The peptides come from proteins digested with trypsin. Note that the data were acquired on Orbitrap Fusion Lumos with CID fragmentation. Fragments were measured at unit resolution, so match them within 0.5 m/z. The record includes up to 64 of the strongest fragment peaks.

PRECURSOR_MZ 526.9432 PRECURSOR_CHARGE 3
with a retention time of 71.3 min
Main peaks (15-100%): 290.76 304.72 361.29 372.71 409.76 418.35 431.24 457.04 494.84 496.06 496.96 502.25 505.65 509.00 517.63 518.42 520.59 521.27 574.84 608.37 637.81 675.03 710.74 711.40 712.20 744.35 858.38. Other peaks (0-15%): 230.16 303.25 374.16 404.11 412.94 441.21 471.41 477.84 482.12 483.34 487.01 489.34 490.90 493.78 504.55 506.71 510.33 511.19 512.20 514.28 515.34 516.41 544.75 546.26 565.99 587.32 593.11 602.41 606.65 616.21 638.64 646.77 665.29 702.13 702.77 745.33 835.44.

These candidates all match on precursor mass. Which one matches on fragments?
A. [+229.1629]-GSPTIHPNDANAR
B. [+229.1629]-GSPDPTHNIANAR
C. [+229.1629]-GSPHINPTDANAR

[+229.1629]-GSPHINPTDANAR, choice C. How many b and y ions match? 9 for A, 9 for B and 16 for C.

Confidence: almost certain, 99%
What each peak is: 304.72: b4++, 361.29: b5++, 372.71: y7++, 374.16: b2, 418.35: b6++, 431.24: y4, 471.41: b3, 517.63: b8++, 521.27: parent-H2O+++, 546.26: y5, 565.99: b9-H2O++, 574.84: b9++, 608.37: b4, 646.77: y12++, 702.77: b12++, 744.35: y7, 745.33: y7 isotope, 835.44: b6, 858.38: y8